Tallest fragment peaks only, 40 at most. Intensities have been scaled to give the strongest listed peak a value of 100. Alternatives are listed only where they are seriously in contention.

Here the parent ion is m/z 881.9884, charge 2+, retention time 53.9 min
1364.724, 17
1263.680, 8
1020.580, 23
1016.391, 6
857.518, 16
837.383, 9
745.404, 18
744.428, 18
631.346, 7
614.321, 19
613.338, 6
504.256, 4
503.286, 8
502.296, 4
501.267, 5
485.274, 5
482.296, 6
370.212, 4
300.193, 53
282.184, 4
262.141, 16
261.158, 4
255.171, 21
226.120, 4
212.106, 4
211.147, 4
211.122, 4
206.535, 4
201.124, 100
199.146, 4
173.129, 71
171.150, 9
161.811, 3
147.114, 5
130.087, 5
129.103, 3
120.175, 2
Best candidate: SLVVTNEYLLQQLN(+0.98)K (0.60) / SLVVTNEYLLQQ(+0.98)LNK (0.35)
The fragments leave the site open.
Protein: Leucine-rich repeat-containing protein 36 (LRRC36, Q1X8D7)
Species: Homo sapiens
Assignments (best match): 129.103 = y1-H2O, 130.087 = y1-NH3, 147.114 = y1, 171.150 = internal-VV-CO, 173.129 = a2, 199.146 = internal-VV, 201.124 = b2, 262.141 = y2, 282.184 = b3-H2O, 300.193 = b3, 370.212 = internal-LQQ, 482.296 = b5-H2O, 485.274 = y4-H2O, 503.286 = y4, 614.321 = y5-NH3, 631.346 = y5, 744.428 = y6, 857.518 = y7, 1020.580 = y8, 1263.680 = y10, 1364.724 = y11

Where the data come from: Biological source: Homo sapiens. Digestion of the proteins employed trypsin. Precursors were fragmented using HCD.